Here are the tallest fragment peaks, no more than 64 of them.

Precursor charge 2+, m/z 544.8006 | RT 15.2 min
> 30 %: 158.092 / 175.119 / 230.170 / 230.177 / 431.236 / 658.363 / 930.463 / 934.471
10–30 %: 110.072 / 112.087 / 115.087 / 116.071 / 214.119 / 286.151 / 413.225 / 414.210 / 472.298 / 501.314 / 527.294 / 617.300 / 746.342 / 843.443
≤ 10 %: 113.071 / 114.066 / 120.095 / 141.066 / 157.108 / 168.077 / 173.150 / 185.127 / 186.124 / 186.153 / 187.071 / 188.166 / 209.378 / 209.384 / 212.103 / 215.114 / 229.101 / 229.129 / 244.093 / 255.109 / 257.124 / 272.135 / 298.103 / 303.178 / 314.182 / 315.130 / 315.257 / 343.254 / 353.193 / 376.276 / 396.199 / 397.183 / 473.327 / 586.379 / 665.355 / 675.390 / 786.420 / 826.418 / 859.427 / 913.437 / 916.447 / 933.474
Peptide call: (tmt)-IEADQGAR
Certainty: very high, 99%
PTMs: a TMT 6/10/11-plex tag on the N-terminus
Molecular formula: C42[13C]4H78N13[15N]O16
Calculated monoisotopic mass: 1087.5825 Da
Mass error: +3.8 ppm
Share of listed intensity explained: 59%
Backbone bonds with an ion: 6 of 7
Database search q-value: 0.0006
Protein match: Complement C3 (C3, Q2UVX4)
Location: 583-590
Protein's organism: Bos taurus
Measured neutral mass: 1087.587 Da
Residues the ladder does not order: A3-D4
Peak assignments: imm. R-NH3 (112.087); y1-H2O (157.108); y1-NH3 (158.092); y1 (175.119); internal AD (187.071); y2-NH3 (229.129); tag ion (230.170); internal DQ (244.093); internal QGA (257.124); y3-NH3 (286.151); y3 (303.178); internal ADQ (315.130); a1 (315.257); b1 (343.254); y4-H2O (413.225); y4-NH3 (414.210); y4 (431.236); b2 (472.298); y6 (617.300); b4 (658.363); y7 (746.342); b5 (786.420); b6-NH3 (826.418); b6 (843.443)

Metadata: Sample organism: Homo sapiens. The protein sample was treated with trypsin for digestion. Fragment spectra were generated by HCD and measured on Q Exactive HF.